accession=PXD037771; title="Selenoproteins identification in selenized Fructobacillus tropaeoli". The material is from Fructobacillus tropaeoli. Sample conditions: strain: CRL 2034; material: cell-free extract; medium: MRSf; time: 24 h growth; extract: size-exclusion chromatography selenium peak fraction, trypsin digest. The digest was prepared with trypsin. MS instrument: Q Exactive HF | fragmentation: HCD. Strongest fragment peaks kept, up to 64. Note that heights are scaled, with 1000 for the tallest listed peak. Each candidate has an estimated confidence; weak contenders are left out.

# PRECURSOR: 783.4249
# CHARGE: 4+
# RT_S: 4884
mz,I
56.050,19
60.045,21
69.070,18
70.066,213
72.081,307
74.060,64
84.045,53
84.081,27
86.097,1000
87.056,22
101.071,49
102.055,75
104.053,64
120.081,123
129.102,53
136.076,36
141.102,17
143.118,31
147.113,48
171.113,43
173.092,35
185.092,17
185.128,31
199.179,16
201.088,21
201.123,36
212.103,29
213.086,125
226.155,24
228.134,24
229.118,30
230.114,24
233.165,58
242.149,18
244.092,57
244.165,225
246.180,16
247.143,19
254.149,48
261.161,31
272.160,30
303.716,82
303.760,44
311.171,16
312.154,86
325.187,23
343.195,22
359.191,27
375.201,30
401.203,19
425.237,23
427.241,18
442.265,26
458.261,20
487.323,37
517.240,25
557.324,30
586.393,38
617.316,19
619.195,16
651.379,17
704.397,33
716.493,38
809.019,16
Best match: VGMTQVFTESGELIAVTAVEATPNVVLQVK (60%)
What each peak is: 60.045 imm(S), 70.066 imm(P), 72.081 imm(V), 74.060 y1^2+, 84.045 imm(E-H2O), 84.081 imm(K-NH3), 86.097 imm(L/I), 87.056 imm(N), 101.071 imm(Q), 102.055 imm(E), 104.053 imm(M), 120.081 imm(F), 129.102 a2, 143.118 int. AV-CO, 147.113 y1, 171.113 int. AV, 173.092 int. TA, 185.128 int. IA, 201.088 int. EA, 201.123 int. VT, 212.103 int. PN, 228.134 int. QV, 229.118 int. VE, 230.114 int. TQ, 242.149 int. LQ, 244.165 y4^2+, 246.180 y2, 247.143 int. VF, 254.149 int. AVT-H2O, 272.160 int. AVT, 311.171 int. PNV, 343.195 int. AVTA, 375.201 int. QVF, 401.203 int. TAVE, 487.323 y4, 517.240 b5, 586.393 y5, 651.379 int. PNVVLQ